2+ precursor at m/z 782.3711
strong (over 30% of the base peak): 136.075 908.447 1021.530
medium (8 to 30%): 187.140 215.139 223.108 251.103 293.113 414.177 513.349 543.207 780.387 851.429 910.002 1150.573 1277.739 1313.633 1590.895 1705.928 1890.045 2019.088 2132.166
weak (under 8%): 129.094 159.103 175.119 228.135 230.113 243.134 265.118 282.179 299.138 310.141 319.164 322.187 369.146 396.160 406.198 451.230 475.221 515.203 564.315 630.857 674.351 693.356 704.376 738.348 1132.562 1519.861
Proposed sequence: SYYELGASELEFR
Probability correct: 0.99
Lower-ranked matches: none found
PTMs: none; Error: +1.5 ppm; Explained intensity: 69%; Cleavages seen: 11 of 12; Neutral mass: 1562.728 Da; Order not fixed by the main ion series: S1-Y2
Interpreted peaks: Imm-Y at 136.075, y1 at 175.119, a2 at 223.108, EL internal at 243.134, b2 at 251.103, YE-28 internal at 265.118, YE internal at 293.113, y2 at 322.187, b3-18 at 396.160, YEL internal at 406.198, y3 at 451.230, b4 at 543.207, y4 at 564.315, y5 at 693.356, y6 at 780.387, y7 at 851.429, y8 at 908.447, y9 at 1021.530, y10-18 at 1132.562, y10 at 1150.573, y11 at 1313.633
Looks chimeric with: TLLEAIDAIEPPTRPTDKPLR [z=3] - b2 at 215.139, y4 at 513.349, y11 at 1277.739, y13 at 1519.861, y14 at 1590.895, y15 at 1705.928, y17 at 1890.045, y18 at 2019.088, y19 at 2132.166

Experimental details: Proteins were subjected to digestion with trypsin.